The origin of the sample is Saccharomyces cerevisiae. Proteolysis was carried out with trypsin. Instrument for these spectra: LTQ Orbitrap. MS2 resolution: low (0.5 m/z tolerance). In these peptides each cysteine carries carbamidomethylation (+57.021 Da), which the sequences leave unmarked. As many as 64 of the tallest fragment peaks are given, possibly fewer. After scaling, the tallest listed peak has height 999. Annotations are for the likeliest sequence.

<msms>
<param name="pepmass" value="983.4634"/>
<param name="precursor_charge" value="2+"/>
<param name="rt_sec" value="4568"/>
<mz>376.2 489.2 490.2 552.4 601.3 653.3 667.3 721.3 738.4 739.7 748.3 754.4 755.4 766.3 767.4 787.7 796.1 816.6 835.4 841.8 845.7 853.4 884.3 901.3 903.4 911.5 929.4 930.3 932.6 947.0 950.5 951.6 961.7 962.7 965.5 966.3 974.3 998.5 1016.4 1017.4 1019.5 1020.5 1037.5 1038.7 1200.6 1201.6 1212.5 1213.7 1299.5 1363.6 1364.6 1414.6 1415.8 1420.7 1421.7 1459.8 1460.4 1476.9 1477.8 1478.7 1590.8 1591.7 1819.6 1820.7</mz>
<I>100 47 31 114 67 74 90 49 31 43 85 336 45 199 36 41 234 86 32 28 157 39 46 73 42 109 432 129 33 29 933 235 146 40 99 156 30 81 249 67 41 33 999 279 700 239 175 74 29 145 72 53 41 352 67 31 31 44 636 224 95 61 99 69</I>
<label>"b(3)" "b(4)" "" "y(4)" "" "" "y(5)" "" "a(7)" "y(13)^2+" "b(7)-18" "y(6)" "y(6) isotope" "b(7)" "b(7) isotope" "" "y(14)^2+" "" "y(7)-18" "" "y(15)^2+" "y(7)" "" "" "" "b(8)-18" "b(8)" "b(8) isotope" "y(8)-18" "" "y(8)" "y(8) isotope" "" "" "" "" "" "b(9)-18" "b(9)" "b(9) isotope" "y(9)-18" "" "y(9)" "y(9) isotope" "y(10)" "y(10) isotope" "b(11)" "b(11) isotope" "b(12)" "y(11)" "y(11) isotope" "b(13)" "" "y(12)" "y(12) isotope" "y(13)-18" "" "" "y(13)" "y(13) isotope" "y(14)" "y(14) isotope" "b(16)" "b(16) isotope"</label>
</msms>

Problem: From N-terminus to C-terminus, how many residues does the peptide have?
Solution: Number of residues: 17.

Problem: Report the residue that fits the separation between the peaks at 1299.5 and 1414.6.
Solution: The spacing comes out at 115.1. That corresponds to aspartate (D), residue mass 115.0.

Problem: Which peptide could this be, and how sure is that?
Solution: {"FEVIGGYYSPVSDNYQK": "99%"}

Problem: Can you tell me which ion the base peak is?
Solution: m/z 1037.5 is due to y(9), that is, the last 9 residues (SPVSDNYQK), charge 1+.